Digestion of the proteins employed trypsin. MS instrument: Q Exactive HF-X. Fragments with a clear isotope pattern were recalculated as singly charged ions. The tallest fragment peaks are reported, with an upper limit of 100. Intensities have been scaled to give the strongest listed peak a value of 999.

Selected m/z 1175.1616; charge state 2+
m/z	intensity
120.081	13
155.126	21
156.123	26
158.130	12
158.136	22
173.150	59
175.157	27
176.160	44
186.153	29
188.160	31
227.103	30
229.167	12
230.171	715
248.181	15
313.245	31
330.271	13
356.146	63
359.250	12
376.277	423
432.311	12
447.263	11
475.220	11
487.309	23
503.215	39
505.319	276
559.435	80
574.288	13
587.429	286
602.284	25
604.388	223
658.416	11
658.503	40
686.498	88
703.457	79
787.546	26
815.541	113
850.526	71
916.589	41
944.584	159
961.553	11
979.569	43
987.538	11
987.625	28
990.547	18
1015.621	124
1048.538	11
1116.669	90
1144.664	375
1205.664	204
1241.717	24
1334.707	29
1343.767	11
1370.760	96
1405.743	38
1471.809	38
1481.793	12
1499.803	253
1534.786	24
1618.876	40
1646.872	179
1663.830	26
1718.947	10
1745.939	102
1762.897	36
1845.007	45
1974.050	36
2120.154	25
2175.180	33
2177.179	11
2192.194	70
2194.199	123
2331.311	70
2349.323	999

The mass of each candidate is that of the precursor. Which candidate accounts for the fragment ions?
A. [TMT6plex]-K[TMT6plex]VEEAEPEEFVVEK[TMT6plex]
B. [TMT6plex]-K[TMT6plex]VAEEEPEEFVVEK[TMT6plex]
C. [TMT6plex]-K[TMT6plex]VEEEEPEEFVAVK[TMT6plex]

Final answer: A, [TMT6plex]-K[TMT6plex]VEEAEPEEFVVEK[TMT6plex]. Matched b and y ions per candidate: 26 for A, 22 for B and 11 for C.

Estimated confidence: 99%
Fragment assignments:
| m/z | ion |
|---|---|
| 120.081 | Imm-F |
| 227.103 | int EP |
| 230.171 | whole tag |
| 356.146 | int EPE |
| 359.250 | y1-NH3 |
| 376.277 | y1 |
| 487.309 | y2-H2O |
| 503.215 | int PEEF |
| 505.319 | y2 |
| 559.435 | a1 |
| 587.429 | b1 |
| 602.284 | int PEEFV |
| 604.388 | y3 |
| 658.503 | a2 |
| 686.498 | b2 |
| 703.457 | y4 |
| 787.546 | a3 |
| 815.541 | b3 |
| 850.526 | y5 |
| 916.589 | a4 |
| 944.584 | b4 |
| 961.553 | y6-H2O |
| 979.569 | y6 |
| 987.538 | b13++ |
| 987.625 | a5 |
| 1015.621 | b5 |
| 1116.669 | a6 |
| 1144.664 | b6 |
| 1205.664 | y8 |
| 1241.717 | b7 |
| 1334.707 | y9 |
| 1370.760 | b8 |
| 1405.743 | y10 |
| 1471.809 | a9 |
| 1481.793 | b9-H2O |
| 1499.803 | b9 |
| 1534.786 | y11 |
| 1618.876 | a10 |
| 1646.872 | b10 |
| 1663.830 | y12 |
| 1745.939 | b11 |
| 1762.897 | y13 |
| 1845.007 | b12 |
| 1974.050 | b13 |
| 2349.323 | p |